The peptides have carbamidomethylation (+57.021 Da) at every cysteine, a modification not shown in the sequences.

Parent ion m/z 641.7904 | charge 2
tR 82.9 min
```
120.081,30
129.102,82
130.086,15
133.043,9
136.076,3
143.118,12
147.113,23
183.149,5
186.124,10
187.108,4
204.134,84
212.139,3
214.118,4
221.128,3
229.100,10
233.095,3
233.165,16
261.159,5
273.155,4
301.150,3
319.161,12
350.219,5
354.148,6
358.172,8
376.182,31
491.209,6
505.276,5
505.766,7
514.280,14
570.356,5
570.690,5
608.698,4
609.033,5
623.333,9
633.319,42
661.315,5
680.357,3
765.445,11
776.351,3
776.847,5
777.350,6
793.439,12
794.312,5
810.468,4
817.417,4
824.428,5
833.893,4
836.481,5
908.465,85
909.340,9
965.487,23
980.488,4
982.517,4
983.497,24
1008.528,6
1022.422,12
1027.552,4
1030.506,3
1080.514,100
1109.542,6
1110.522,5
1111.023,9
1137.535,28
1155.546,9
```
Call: FLLDCGWDEK [90%]
Modifications: only the fixed ones
Formula: C58H83N13O18S
Calculated monoisotopic mass: 1281.5700 Da
Mass error: -2.9 ppm
Share of listed intensity explained: 23%
Species: Trichoplusia ni
Observed mass: 1281.566 Da
Residues the ladder does not order: F1-L2, C5-E9
Marked peaks:
- y1, 147.113
- y6, 794.312
- y7, 909.340
- y8, 1022.422
- b2, 261.159
- y1-H2O, 129.102
- y1-NH3, 130.086
- a2, 233.165
- immonium F, 120.081
- immonium C(cam), 133.043

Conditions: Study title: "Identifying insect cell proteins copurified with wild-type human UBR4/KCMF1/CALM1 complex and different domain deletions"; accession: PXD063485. The material is from Trichoplusia ni. Digest: trypsin. Acquisition: HCD on Orbitrap Exploris 480.